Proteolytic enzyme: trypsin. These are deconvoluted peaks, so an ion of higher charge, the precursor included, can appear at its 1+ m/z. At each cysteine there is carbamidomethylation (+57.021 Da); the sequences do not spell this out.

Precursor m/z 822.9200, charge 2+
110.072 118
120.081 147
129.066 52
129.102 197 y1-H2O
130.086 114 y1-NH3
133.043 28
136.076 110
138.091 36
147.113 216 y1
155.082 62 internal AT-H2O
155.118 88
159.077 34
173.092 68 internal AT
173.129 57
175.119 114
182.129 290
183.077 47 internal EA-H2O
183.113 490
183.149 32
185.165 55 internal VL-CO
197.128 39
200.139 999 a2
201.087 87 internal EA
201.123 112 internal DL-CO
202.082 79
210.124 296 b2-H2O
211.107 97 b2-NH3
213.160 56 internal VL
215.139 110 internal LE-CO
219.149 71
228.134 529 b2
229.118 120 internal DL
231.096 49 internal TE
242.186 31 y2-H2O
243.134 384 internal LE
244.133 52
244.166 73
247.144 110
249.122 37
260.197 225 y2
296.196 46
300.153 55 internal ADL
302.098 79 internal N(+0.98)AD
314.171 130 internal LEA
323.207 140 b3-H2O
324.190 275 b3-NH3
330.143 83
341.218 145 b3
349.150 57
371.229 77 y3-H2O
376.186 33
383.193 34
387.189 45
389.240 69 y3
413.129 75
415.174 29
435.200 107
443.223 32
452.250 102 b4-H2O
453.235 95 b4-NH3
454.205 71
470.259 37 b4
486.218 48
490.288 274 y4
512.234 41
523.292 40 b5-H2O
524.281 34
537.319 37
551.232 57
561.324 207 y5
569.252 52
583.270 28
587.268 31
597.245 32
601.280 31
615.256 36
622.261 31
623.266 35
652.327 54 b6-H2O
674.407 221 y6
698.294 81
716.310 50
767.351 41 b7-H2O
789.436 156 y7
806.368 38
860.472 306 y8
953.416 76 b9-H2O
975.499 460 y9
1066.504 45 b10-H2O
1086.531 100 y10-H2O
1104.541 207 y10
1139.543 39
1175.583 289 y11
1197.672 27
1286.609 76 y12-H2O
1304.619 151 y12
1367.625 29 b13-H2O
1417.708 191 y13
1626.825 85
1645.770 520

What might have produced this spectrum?
QVLEAEN(+0.98)ADLATELK (0.99)

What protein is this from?
LOW QUALITY PROTEIN: myosin heavy chain, non-muscle (LOC118264677, A0A9R0E7Q1, Spodoptera frugiperda), residues 1227 to 1241 (other genes whose proteins hold it: 1).

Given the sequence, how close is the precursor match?
Compared with the calculated m/z (822.9200), the error amounts to 0.0 ppm.

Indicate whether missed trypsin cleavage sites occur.
Missed sites: 0.

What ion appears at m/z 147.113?
The signal at m/z 147.113 corresponds to y1, namely the last residue (K), charge 1+.